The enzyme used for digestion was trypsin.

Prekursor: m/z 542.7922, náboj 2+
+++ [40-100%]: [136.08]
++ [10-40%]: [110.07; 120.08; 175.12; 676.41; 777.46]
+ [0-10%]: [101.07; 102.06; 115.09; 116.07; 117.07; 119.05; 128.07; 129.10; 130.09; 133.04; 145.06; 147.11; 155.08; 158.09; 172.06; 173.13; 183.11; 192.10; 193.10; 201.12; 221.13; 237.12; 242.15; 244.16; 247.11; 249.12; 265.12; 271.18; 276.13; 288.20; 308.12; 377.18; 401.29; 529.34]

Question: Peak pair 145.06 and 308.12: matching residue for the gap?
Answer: The gap equals 163.06 and corresponds to tyrosine (Y), which has a residue mass of 163.06.

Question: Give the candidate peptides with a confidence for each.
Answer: SGYTFQLLR
ID confidence: almost certain, 99%
Next best: none close

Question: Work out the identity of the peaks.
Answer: Q immonium 101.07, a2 117.07, F immonium 120.08, Y immonium 136.08, b2 145.06, y1-NH3 158.09, y1 175.12, int(TF-CO) 221.13, int(YT-CO) 237.12, int(QL) 242.15, int(YT-H2O) 247.11, int(TF) 249.12, int(YT) 265.12, y2-NH3 271.18, int(FQ) 276.13, y2 288.20, b3 308.12, int(TFQ) 377.18, y3 401.29, y4 529.34, y5 676.41, y6 777.46

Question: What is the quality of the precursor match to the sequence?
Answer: Calculated m/z 542.7929 implies an error of -1.3 ppm.

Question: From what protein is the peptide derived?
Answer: Histidine-rich glycoprotein (Hrg, Q99PS8), residues 44 to 52; the same sequence is also encoded elsewhere (other genes: 2).